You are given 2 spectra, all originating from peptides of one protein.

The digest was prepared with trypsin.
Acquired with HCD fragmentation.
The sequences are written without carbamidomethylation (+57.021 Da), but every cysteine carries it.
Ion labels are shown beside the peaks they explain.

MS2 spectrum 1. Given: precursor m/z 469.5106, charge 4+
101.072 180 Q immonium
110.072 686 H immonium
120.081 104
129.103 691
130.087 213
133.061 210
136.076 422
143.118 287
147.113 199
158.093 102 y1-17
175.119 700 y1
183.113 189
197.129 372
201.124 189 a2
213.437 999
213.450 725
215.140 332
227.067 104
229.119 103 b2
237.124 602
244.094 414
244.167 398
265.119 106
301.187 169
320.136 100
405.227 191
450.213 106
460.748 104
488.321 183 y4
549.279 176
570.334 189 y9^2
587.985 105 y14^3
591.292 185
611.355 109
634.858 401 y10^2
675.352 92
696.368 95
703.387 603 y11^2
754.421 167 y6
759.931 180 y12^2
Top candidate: LDQIHETKRHEVLTR (confidence 99%)

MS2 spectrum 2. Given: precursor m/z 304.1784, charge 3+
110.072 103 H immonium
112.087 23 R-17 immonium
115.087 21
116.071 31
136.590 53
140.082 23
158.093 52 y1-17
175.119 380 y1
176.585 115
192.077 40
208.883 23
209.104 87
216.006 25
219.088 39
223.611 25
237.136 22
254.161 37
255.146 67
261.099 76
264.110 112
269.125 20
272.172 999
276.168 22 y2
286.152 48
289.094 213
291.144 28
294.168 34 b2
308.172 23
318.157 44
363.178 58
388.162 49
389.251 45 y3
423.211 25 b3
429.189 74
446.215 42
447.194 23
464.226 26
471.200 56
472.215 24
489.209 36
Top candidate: RHEVLTR (confidence 99%)

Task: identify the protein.
Rab-like protein 3 (RABL3, Q5HYI8, Homo sapiens).

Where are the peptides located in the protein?
LDQIHETKRHEVLTR (149-163), RHEVLTR (157-163).

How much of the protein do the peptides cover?
The peptides cover 15 of the 236 residues, i.e. 6%.